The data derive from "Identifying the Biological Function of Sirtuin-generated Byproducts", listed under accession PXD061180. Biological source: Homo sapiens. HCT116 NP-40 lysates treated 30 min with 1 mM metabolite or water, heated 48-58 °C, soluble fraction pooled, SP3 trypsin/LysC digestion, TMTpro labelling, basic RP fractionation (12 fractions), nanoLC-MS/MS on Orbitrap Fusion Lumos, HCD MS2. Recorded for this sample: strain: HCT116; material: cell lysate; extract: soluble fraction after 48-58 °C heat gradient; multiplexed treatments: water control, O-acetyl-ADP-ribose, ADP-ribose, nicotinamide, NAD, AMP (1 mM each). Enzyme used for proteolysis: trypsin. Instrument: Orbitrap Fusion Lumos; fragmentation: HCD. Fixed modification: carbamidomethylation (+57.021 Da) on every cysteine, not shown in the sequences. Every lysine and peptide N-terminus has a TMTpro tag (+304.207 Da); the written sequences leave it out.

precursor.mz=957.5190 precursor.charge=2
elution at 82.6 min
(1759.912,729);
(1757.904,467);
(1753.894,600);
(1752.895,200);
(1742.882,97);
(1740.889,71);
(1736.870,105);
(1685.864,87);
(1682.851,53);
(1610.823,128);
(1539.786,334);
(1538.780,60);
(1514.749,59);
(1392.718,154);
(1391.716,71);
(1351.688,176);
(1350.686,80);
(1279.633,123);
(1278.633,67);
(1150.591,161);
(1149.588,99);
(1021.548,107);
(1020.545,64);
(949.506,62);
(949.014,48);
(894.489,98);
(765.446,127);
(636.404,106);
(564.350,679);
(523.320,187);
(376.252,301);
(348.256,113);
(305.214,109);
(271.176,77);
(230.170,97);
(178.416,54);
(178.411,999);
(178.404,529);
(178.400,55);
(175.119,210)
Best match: AFLEENNLDYIIR - very high, 99%
Mods: only the fixed ones
Formula: C81[13C]7H137N19[15N]2O26
Precursor error: +0.8 ppm
Matched intensity: 31%
Protein: Serine/threonine-protein phosphatase 5 (PPP5C, P53041)
Organism: Homo sapiens
Residues whose order the peaks leave open: N6-D9, Y10-I12
Matched peaks: 175.119: y1; 564.350: y4; 1020.545: y8; 1149.588: y9; 1278.633: y10; 1391.716: y11; 1538.780: y12; 376.252: b1; 523.320: b2; 636.404: b3; 765.446: b4; 894.489: b5; 1350.686: b9; 271.176: y2-NH3; 348.256: a1; 305.214: intact tag